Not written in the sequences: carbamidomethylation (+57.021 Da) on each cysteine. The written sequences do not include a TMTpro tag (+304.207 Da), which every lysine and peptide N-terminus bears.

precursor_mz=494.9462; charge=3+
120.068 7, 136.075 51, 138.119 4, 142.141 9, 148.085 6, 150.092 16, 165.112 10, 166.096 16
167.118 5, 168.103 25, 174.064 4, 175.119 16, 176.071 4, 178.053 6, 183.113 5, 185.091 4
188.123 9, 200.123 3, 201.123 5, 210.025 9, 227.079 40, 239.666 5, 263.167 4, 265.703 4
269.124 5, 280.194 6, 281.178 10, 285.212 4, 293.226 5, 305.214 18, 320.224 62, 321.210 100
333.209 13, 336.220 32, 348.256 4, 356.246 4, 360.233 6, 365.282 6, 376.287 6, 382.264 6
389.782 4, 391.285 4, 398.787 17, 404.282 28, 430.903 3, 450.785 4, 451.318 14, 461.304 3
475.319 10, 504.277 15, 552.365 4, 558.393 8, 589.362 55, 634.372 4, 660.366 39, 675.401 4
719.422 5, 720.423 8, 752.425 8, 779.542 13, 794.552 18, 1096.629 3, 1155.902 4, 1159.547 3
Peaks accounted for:
  136.075 imm. Y
  175.119 y1
  305.214 intact tag
  376.287 a1
  404.282 b1
  475.319 b2
  504.277 y4
  589.362 b3
  660.366 y6
  752.425 b4
Sequence: VANYAGVTVER (99%)
PTMs: only the fixed ones; Calculated mass: 1481.8163 Da; Matched intensity: 29%; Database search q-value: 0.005; Residues whose order the peaks leave open: G6-V7, T8-E10

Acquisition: enzyme=trypsin. These spectra were measured on Orbitrap Exploris 480. Note that fragments of known charge are reported as if singly charged.